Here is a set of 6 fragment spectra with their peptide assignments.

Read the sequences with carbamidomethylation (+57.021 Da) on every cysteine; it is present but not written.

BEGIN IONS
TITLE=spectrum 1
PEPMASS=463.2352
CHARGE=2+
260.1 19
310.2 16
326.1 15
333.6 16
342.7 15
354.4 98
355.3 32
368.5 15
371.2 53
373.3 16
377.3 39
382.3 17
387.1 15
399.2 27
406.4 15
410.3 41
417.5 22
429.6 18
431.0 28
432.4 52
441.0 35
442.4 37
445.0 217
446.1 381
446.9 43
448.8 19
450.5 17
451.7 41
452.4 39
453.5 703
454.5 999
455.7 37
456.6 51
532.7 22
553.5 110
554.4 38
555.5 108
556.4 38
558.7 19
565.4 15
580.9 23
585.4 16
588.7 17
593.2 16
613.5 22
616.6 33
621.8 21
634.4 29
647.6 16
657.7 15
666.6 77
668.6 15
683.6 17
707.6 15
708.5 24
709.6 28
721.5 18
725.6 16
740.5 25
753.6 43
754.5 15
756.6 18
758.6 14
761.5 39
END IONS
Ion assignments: y4 at 446.1, y6 +GY at 666.6, y7 +S at 753.6, b8-H2O at 761.5, parent-H2O^2 at 454.5, y4 iso1 at 446.9, y7 iso1 at 754.5
Rank 1: DGSGYLSVK
Match confidence: very likely

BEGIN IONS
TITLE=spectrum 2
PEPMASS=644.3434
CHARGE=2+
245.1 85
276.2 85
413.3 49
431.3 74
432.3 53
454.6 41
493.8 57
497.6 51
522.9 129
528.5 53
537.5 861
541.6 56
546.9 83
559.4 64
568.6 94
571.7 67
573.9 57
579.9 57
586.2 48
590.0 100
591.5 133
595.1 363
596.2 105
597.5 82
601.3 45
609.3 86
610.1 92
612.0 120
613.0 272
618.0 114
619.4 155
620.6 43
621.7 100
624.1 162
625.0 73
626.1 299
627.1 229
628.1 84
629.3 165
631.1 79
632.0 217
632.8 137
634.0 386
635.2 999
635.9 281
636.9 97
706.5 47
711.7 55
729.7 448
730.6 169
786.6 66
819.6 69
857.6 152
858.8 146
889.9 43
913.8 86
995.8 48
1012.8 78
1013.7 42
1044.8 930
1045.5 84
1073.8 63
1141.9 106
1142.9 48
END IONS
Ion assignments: y2 +EK at 276.2, y7 at 729.7, y8 +K at 857.6, y10 +TD at 1073.8, y10^2 at 537.5, y11^2 +D at 595.1, b4 at 431.3, b5 +K at 559.4, b9 at 913.8, b10 +V at 1012.8, b11 +E at 1141.9, y7-H2O at 711.7, b4-H2O at 413.3, b5-H2O at 541.6, b6-NH3 at 629.3, b10-NH3 at 995.8, parent-H2O^2 at 635.2, y7 iso1 at 730.6, b10 iso1 at 1013.7, b11 iso1 at 1142.9
Rank 1: VDTDKSPGLVEK
Match confidence: near certain

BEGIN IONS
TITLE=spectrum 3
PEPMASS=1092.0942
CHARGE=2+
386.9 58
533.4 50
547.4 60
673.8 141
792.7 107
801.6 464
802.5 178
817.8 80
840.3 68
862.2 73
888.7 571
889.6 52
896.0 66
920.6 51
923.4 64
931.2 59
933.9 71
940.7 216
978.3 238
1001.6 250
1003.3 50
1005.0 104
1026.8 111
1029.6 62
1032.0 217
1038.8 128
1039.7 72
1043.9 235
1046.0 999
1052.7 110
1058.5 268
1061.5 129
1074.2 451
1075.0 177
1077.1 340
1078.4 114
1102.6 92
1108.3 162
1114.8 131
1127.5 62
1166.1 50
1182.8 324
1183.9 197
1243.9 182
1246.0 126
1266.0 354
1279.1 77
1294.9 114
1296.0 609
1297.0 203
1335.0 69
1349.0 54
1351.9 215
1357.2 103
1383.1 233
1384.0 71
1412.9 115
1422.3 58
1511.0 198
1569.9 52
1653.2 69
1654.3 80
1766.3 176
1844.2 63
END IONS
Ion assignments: y9 at 801.6, y10 +S at 888.7, y12 +II at 1114.8, y13 +E at 1243.9, b9 at 940.7, b11 +EI at 1182.8, b12 +I at 1296.0, b13 +S at 1383.1, b15 +GA at 1511.0, b17 +AA at 1653.2, b18 +L at 1766.3, b10-NH3 at 1052.7, y9 iso1 at 802.5, y10 iso1 at 889.6, b11 iso1 at 1183.9, b12 iso1 at 1297.0, b13 iso1 at 1384.0, b17 iso1 at 1654.3
Rank 1: (-17.03)-QASITTELIEIISGAAALEAAK
Match confidence: very likely

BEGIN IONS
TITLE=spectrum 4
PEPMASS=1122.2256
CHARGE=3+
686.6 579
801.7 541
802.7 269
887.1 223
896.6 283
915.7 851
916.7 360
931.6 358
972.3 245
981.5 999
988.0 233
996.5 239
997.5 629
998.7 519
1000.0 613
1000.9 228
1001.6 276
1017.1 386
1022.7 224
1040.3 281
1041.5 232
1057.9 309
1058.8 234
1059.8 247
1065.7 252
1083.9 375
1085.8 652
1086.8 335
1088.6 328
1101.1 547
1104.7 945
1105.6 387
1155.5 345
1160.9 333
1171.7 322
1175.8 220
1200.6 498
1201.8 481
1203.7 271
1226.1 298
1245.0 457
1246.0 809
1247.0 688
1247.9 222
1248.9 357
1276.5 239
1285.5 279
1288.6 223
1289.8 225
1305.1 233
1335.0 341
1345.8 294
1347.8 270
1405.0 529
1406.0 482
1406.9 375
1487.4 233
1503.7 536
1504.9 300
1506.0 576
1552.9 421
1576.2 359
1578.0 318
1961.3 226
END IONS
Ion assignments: y6 at 686.6, y7 +D at 801.7, y8 +N at 915.7, y10 +GI at 1085.8, y12 +FD at 1347.8, y13 +G at 1405.0, y19^2 at 988.0, y24^2 at 1285.5, b10 at 1171.7, b11 +Y at 1335.0, b18 at 1961.3, b18^2 at 981.5, y24-H2O^2 at 1276.5, b18-H2O^2 at 972.3, y7 iso1 at 802.7, y8 iso1 at 916.7, y10 iso1 at 1086.8, y13 iso1 at 1406.0
Rank 1: GPIQLTWNFNYGLAGSQLGFDGINDPDIVSR
Match confidence: very likely

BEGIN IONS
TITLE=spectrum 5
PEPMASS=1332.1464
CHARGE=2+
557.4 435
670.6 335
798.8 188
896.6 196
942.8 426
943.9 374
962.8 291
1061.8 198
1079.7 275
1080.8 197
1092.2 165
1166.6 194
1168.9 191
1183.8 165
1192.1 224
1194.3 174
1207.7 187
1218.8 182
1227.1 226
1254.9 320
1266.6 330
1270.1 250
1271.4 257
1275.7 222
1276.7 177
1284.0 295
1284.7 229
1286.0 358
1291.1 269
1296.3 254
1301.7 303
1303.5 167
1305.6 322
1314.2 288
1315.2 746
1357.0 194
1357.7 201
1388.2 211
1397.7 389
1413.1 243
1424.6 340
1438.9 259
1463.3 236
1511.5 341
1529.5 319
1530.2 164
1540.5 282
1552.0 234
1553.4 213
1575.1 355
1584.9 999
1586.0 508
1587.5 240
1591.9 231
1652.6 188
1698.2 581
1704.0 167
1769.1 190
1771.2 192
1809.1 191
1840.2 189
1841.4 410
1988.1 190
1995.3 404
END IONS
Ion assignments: y5 at 557.4, y6 +L at 670.6, y15 at 1584.9, y17 +AL at 1769.1, y22^2 at 1168.9, b10 at 1079.7, b10-H2O at 1061.8, b10 iso1 at 1080.8, y15 iso1 at 1586.0
Rank 1: EVVEGYFAALGDGEGEELQLPVGER
Match confidence: very likely

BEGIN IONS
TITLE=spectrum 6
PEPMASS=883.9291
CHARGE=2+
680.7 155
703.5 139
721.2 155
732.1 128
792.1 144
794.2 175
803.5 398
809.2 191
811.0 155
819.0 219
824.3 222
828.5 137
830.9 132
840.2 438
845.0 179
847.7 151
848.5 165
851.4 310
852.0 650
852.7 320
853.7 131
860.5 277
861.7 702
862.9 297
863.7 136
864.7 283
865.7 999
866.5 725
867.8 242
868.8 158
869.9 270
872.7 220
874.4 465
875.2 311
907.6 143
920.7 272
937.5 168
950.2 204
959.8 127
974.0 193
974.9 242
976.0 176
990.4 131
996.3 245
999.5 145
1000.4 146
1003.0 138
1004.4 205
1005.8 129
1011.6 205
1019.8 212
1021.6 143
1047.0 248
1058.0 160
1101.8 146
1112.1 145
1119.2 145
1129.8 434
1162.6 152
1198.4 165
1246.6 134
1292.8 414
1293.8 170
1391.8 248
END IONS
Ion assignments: y9 at 1129.8, y10 +Y at 1292.8, y11 +V at 1391.8, y10 iso1 at 1293.8
Rank 1: VYIVYYSM(+15.99)YGHVEK
Match confidence: very likely

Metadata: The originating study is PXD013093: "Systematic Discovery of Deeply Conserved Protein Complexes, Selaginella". Organism of origin: Selaginella moellendorffii. The protease used was trypsin. Instrument used: Orbitrap Fusion Lumos. Fragment m/z values are accurate only to about 0.5.